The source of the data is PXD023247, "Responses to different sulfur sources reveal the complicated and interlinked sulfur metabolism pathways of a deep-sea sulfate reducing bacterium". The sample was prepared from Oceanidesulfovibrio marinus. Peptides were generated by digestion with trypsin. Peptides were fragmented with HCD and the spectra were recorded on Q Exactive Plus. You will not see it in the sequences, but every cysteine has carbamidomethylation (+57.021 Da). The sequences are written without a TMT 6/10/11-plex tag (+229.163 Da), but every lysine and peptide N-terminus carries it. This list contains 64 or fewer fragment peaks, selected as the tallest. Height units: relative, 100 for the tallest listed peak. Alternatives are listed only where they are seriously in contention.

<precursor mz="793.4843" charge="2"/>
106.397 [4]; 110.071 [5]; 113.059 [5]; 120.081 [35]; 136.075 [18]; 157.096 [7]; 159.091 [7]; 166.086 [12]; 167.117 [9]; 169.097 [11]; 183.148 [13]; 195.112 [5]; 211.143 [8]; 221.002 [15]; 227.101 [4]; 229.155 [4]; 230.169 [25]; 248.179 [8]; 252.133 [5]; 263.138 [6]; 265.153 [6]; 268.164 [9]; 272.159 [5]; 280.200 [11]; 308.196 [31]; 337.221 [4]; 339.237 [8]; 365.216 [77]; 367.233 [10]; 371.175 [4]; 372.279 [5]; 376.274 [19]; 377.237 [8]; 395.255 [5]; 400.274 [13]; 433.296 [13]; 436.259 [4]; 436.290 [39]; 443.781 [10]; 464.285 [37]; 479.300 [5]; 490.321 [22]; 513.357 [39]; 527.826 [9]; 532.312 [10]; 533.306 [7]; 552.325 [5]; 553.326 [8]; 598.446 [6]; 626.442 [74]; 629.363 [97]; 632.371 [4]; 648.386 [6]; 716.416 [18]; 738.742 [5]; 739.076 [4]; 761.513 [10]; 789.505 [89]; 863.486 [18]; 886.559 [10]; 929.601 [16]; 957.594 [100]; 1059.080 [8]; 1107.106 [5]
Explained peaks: 166.086 (y1), 265.153 (y2), 532.312 (y5), 629.363 (y6), 400.274 (b2), 513.357 (b3), 626.442 (b4), 789.505 (b5), 886.559 (b6), 957.594 (b7), 372.279 (a2), 598.446 (a4), 761.513 (a5), 929.601 (a7), 157.096 (internal GV), 167.117 (internal PP-CO), 169.097 (internal PA), 183.148 (internal PL-CO), 195.112 (internal PP), 211.143 (internal PL), 268.164 (internal PLG), 308.196 (internal PPL), 365.216 (internal PPLG), 367.233 (internal PLGV), 464.285 (internal PPLGV), 533.306 (internal PAPPLG), 120.081 (imm F), 136.075 (imm Y), 230.169 (whole tag)
Proposed sequence: GLLLYPAPPLGVF - 99%
Precursor error: +3.7 ppm; Observed mass: 1584.954 Da